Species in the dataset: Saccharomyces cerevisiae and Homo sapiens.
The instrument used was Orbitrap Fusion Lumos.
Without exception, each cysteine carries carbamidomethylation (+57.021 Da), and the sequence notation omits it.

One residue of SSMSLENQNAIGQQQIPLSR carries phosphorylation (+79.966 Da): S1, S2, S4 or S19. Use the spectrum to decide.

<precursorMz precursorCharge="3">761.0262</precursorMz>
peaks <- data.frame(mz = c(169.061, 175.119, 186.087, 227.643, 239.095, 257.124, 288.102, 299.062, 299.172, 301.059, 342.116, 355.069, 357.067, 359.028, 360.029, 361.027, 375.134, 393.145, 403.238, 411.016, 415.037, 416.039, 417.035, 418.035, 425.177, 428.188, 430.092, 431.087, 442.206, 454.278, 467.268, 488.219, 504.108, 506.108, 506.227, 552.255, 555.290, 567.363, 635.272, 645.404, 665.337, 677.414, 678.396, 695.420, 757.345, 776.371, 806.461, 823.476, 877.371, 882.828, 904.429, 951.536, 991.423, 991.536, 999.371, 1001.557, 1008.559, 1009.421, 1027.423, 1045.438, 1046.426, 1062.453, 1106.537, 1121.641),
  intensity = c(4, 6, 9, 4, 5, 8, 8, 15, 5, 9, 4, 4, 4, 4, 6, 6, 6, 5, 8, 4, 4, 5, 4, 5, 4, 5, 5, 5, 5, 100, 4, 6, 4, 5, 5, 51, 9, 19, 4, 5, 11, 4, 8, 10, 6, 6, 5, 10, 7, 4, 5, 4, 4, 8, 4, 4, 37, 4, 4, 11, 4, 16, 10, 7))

The site turns out to be S19: SSMSLENQNAIGQQQIPLS(+79.97)R. y4 at 552.255, y5 at 665.337 and b10 at 1062.453 will fit S19 but will not fit S4. The modification must be on S19, not on S2, to fit y4 at 552.255, y5 at 665.337 and b10 at 1062.453. S19, not S1, is consistent with y4 at 552.255, y5 at 665.337 and b10 at 1062.453.

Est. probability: 99%
Ion assignments: 175.119 -> y1, 186.087 -> int(NA), 227.643 -> y4-H3PO4++, 257.124 -> int(QQ), 288.102 -> b3-H2O, 299.172 -> int(NAI), 342.116 -> y2, 375.134 -> b4-H2O, 393.145 -> b4, 428.188 -> int(NQNA), 442.206 -> int(GQQQ), 454.278 -> y4-H3PO4, 467.268 -> int(QQIP), 488.219 -> b5-H2O, 506.227 -> b5, 552.255 -> y4, 567.363 -> y5-H3PO4, 635.272 -> b6, 665.337 -> y5, 695.420 -> y6-H3PO4, 776.371 -> y6-NH3, 823.476 -> y7-H3PO4, 877.371 -> b8, 904.429 -> y7-NH3, 951.536 -> y8-H3PO4, 991.423 -> b9, 1008.559 -> y9-H3PO4, 1062.453 -> b10, 1106.537 -> y9, 1121.641 -> y10-H3PO4